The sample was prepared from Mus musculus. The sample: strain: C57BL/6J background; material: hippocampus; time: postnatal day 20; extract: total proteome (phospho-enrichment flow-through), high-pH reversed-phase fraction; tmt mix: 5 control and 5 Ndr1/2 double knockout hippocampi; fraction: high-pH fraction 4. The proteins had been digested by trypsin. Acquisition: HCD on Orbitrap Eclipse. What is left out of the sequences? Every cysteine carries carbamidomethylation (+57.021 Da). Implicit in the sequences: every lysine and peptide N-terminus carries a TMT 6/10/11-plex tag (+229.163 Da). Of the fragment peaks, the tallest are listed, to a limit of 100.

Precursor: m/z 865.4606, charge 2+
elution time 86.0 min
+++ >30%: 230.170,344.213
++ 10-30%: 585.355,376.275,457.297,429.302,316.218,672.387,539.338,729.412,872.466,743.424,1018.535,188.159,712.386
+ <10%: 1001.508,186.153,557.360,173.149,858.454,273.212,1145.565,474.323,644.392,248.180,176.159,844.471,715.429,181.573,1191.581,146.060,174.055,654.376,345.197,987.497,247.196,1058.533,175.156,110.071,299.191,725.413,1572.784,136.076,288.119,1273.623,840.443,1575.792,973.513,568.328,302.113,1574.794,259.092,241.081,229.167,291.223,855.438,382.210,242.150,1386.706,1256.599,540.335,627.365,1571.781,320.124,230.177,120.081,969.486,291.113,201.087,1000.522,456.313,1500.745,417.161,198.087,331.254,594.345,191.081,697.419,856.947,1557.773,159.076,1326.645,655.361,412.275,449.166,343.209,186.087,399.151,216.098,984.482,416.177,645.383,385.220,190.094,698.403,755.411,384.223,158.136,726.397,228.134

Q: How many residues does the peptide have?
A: The peptide is 10 residues long.

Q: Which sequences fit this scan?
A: NLQSAEEW[Trp->Kynurenin]YK
Match confidence: fairly confident
Other candidates: none

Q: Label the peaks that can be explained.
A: 136.076 (imm Y), 159.076 (internal SA), 198.087 (internal QS-H2O), 201.087 (internal AE), 216.098 (internal QS), 230.170 (cleaved tag), 241.081 (internal EE-H2O), 242.150 (internal LQ), 259.092 (internal EE), 288.119 (internal SAE), 302.113 (internal EW[Trp->Kynurenin]-H2O), 316.218 (a1), 320.124 (internal EW[Trp->Kynurenin]), 344.213 (b1), 376.275 (y1), 416.177 (internal QSAE), 417.161 (internal SAEE), 429.302 (a2), 449.166 (internal EEW[Trp->Kynurenin]), 457.297 (b2), 539.338 (y2), 557.360 (a3), 568.328 (b3-NH3), 585.355 (b3), 644.392 (a4), 654.376 (b4-H2O), 655.361 (b4-NH3), 672.387 (b4), 712.386 (y3-NH3), 715.429 (a5), 725.413 (b5-H2O), 726.397 (b5-NH3), 729.412 (y3), 743.424 (b5), 840.443 (y4-H2O), 844.471 (a6), 855.438 (b6-NH3), 856.947 (parent-NH3++), 858.454 (y4), 872.466 (b6), 969.486 (y5-H2O), 973.513 (a7), 984.482 (b7-NH3), 987.497 (y5), 1001.508 (b7), 1058.533 (y6), 1145.565 (y7), 1191.581 (b8), 1256.599 (y8-NH3), 1273.623 (y8), 1386.706 (y9)

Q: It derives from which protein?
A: Alpha-internexin (Ina, P46660), residues 279 to 288.